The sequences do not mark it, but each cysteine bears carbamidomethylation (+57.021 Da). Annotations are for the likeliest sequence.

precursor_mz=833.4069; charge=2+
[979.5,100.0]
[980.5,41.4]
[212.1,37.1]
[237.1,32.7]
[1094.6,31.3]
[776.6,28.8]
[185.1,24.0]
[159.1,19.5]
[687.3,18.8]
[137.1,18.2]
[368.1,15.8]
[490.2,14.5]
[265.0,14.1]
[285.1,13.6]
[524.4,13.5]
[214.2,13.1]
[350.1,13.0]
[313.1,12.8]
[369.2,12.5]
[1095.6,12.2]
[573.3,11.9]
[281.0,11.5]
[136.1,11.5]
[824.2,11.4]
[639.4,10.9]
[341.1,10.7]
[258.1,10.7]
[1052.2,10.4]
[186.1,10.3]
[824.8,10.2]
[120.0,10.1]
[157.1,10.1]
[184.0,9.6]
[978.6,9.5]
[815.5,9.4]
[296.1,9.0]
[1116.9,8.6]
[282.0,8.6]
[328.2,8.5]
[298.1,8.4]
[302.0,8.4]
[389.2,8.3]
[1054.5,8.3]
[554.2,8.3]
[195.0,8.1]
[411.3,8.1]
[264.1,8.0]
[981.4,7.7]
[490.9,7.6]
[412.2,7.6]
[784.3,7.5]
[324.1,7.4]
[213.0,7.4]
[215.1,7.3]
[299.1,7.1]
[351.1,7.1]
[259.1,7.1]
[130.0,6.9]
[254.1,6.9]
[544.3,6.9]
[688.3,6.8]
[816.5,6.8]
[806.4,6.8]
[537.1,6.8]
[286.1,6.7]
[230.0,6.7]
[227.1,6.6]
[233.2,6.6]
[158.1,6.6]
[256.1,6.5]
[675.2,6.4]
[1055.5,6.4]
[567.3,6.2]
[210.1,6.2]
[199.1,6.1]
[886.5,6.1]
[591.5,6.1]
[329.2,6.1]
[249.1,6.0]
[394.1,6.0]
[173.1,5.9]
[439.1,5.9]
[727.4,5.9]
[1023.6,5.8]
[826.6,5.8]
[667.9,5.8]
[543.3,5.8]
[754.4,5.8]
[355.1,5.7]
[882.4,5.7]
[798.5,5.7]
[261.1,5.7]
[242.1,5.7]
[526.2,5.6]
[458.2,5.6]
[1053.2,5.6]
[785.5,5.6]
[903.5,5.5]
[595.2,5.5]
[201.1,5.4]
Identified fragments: 185.1: y1 | 298.1: y2 | 411.3: y3 | 524.4: y4 | 639.4: y5 | 754.4: y6 | 882.4: y7 | 979.5: y8 | 490.2: y8^2 | 1094.6: y9 | 776.6: y13^2 | 212.1: b2 | 299.1: b3 | 687.3: b6 | 784.3: b7 | 195.0: b2-17 | 281.0: b3-18 | 368.1: b4-18 | 554.2: b5-18 | 184.0: a2 | 544.3: a5 | 159.1: immonium W | 688.3: b6 isotope | 980.5: y8 isotope | 1095.6: y9 isotope
Candidates, best first:
  NPSSWDPQDDLLLR[Label:13C(6)15N(4)], 99%
Molecular formula: C66[13C]6H110N16[15N]4O25 | Precursor mass error: -2.5 ppm | Matched intensity: 43% | Bond coverage: 12 of 13 | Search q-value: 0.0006 | Source protein: Transcriptional regulatory protein DOT6 (DOT6, P40059) | Taxon: Saccharomyces cerevisiae | Observed mass: 1664.799 Da | Stretches of unproven order: S4-W5

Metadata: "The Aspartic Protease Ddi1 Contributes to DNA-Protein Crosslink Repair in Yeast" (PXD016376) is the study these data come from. Species sampled: Saccharomyces cerevisiae. The sample: material: chromatin fraction. Digestion of the proteins employed trypsin. The spectra come from Orbitrap Fusion, and fragmentation was by HCD. Fragments were measured at unit resolution, so match them within 0.5 m/z.